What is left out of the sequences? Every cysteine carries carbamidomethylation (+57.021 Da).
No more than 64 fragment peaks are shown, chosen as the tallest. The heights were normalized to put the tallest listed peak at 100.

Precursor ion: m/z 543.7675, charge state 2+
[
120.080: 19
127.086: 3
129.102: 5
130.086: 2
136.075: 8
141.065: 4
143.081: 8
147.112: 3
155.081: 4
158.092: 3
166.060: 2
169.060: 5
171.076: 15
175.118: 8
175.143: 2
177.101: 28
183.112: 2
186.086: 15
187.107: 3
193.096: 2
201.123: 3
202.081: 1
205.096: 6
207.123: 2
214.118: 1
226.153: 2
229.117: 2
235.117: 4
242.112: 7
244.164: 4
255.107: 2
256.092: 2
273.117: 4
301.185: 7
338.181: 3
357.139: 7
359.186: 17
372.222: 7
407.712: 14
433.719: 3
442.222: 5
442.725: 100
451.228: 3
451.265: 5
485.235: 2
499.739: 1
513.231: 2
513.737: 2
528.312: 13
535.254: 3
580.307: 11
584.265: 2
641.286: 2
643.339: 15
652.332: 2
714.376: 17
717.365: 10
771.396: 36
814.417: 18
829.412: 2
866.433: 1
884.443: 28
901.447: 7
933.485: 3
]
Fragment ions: 175.118 -> y1, 338.181 -> y2, 451.265 -> y3, 580.307 -> y4, 717.365 -> y5, 359.186 -> y5²⁺, 814.417 -> y6, 407.712 -> y6²⁺, 901.447 -> y7, 451.228 -> y7²⁺, 186.086 -> b2, 273.117 -> b3, 442.222 -> y7-H2O²⁺, 499.739 -> y8-NH3²⁺, 169.060 -> b2-NH3, 255.107 -> b3-H2O, 256.092 -> b3-NH3, 158.092 -> a2, 535.254 -> precursor-NH3²⁺, 202.081 -> internal-NS, 207.123 -> internal-PH-CO, 235.117 -> internal-PH, 136.075 -> imm Y
Likeliest peptide: ANSPHELYR, near certain, 99%
Modifications: none
Chemical formula: C47H71N15O15
Theoretical neutral mass: 1085.5254 Da
Error: -4.6 ppm
Protein match: Collagen alpha-2(VI) chain (Col6a2, Q02788)
Location: 220-228
Termini: one end was not made by the enzyme

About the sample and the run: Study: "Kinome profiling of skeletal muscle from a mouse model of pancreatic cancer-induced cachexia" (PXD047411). Species sampled: Mus musculus. Proteolysis was carried out with trypsin. Fragmentation by HCD; spectra measured on Q Exactive HF.